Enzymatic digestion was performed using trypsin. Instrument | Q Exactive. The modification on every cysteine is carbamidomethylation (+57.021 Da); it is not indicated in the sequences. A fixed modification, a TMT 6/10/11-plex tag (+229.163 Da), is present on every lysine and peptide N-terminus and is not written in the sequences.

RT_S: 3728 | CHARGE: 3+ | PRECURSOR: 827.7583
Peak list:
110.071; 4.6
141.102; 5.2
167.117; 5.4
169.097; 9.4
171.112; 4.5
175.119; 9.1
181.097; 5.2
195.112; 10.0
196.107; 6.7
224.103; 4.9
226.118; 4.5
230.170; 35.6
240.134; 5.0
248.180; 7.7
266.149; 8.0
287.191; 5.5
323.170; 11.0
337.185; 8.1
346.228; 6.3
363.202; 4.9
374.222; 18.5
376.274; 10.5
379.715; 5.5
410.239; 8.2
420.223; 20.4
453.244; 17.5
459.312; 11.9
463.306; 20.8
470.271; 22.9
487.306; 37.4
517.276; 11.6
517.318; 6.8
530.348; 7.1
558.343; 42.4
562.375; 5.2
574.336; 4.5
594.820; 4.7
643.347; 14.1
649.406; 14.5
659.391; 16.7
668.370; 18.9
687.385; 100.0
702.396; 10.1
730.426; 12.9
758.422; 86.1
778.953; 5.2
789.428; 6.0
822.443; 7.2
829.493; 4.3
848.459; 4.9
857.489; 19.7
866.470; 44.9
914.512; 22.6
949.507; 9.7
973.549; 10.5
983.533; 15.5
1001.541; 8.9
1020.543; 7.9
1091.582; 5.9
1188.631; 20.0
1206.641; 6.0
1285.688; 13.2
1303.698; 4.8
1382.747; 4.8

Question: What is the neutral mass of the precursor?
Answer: 2480.253 Da, calculated as (m/z − 1.00728) × 3.

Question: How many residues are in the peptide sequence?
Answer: Number of residues: 23.

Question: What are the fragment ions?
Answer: 175.119 y_1, 470.271 y_4, 668.370 y_6, 866.470 y_8, 287.191 b_1, 374.222 b_2, 487.306 b_3, 558.343 b_4, 687.385 b_5, 758.422 b_6, 857.489 b_7, 914.512 b_8, 1001.541 b_9, 453.244 y_4-NH3, 848.459 y_8-H2O, 949.507 y_9-H3PO4, 1020.543 y_10-H3PO4, 1091.582 y_11-H3PO4, 1188.631 y_12-H3PO4, 594.820 y_12-H3PO4²⁺, 1285.688 y_13-H3PO4, 643.347 y_13-H3PO4²⁺, 1382.747 y_14-H3PO4, 983.533 b_9-H2O, 346.228 a_2, 459.312 a_3, 530.348 a_4, 659.391 a_5, 730.426 a_6, 829.493 a_7, 973.549 a_9, 141.102 int PA-CO, 167.117 int PP-CO, 169.097 int PA, 171.112 int AV, 195.112 int PP, 240.134 int PAA, 266.149 int PPA, 337.185 int PPAA, 363.202 int PPPA, 230.170 intact tag

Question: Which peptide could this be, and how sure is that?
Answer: GSLAEAVGSPPPAAT(ph)PTPTPPTR, 98%

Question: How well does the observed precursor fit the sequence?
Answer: Computed m/z 827.7578, giving +0.6 ppm error.

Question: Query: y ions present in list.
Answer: y1, y4, y6 and y8.